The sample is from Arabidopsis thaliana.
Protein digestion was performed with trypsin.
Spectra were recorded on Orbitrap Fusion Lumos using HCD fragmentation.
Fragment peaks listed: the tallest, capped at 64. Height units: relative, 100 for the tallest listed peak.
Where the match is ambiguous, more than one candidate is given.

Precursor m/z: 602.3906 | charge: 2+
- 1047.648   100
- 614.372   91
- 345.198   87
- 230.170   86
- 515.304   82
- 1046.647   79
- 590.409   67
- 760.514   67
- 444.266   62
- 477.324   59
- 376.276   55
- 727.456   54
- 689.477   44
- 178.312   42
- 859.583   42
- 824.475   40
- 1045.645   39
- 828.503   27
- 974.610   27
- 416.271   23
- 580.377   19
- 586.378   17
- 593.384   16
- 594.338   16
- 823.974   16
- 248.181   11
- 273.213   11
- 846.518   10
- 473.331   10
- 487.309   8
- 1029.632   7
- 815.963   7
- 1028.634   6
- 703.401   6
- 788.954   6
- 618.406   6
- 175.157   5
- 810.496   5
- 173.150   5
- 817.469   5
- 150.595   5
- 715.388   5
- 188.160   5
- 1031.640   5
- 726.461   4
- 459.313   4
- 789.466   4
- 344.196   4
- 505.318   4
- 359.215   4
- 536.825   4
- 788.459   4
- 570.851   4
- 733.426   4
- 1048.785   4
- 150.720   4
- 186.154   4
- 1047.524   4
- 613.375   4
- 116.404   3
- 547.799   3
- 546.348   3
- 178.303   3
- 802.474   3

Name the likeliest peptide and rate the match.
[+229.1629]-DVAVLTK[+229.1629] [almost certain]

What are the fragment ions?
[(376.276, "y1"), (477.324, "y2"), (590.409, "y3"), (689.477, "y4"), (760.514, "y5"), (859.583, "y6"), (345.198, "b1"), (444.266, "b2"), (515.304, "b3"), (614.372, "b4"), (727.456, "b5"), (828.503, "b6"), (459.313, "y2-H2O"), (810.496, "b6-H2O"), (416.271, "a2"), (487.309, "a3"), (586.378, "a4"), (593.384, "precursor-H2O(2+)"), (230.170, "intact tag")]

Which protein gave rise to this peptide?
Protein disulfide isomerase-like 1-3 (PDIL1-3, Q8VX13), residues 100 to 106.

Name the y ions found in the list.
y1, y2, y3, y4, y5 and y6.